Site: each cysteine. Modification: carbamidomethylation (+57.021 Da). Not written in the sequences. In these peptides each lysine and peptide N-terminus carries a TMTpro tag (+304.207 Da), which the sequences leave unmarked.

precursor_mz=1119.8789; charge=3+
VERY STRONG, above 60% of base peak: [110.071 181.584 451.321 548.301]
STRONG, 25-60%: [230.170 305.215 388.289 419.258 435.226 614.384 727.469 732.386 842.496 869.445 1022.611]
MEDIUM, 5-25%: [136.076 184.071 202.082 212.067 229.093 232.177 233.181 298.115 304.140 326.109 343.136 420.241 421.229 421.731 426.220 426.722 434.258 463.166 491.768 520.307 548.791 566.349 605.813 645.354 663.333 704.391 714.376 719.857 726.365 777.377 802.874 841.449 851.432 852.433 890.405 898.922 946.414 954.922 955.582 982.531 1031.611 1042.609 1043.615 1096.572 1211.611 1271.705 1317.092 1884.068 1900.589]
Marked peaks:
451.32	y1
614.38	y2
727.47	y3
842.50	y4
955.58	y5
1042.61	y6
419.26	b1
548.30	b2
645.35	b3
732.39	b4
869.45	b5
435.23	b5²⁺
982.53	b6
491.77	b6²⁺
1096.57	b7
548.79	b7²⁺
605.81	b8²⁺
719.86	b10²⁺
714.38	b4-H2O
851.43	b5-H2O
426.22	b5-H2O²⁺
520.31	a2
704.39	a4
841.45	a5
184.07	NS-H2O internal
202.08	NS internal
229.09	NN internal
343.14	NNN internal
110.07	Imm-H
136.08	Imm-Y
305.22	cleaved tag
852.43	b5-H2O M+1
Call: NEPSHINNNNNNEEYNNSIDLYK
Posterior probability: 99%
Mods: only the fixed ones
Calculated monoisotopic mass: 3356.6155 Da
Mass error: -0.2 ppm
Intensity explained: 66%
Bonds covered: 15 of 22
Protein match: Uncharacterized protein (PF3D7_0714200, Q8IBV5)
Position in protein: 257-279
Precursor neutral mass: 3356.615 Da

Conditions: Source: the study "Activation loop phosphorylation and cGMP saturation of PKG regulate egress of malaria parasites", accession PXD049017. The sample derives from Plasmodium falciparum 3D7. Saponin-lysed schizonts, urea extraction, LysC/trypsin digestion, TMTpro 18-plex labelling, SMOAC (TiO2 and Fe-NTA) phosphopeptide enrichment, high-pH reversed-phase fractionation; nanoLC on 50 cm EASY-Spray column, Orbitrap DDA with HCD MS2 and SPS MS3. Recorded for this sample: strain: 3D7; material: schizonts; treatment: compound 2 for 2 h then washout for 15 min; extract: phosphopeptides (SMOAC TiO2 and Fe-NTA), high pH reversed-phase fraction; tmt mix: PKG-GFP control, pkg T695A and pkg T695E lines (rapamycin treated), 3 biological x 2 technical replicates; fraction: 4. Proteins were digested with trypsin. MS2 spectra: HCD, acquired on Orbitrap Eclipse.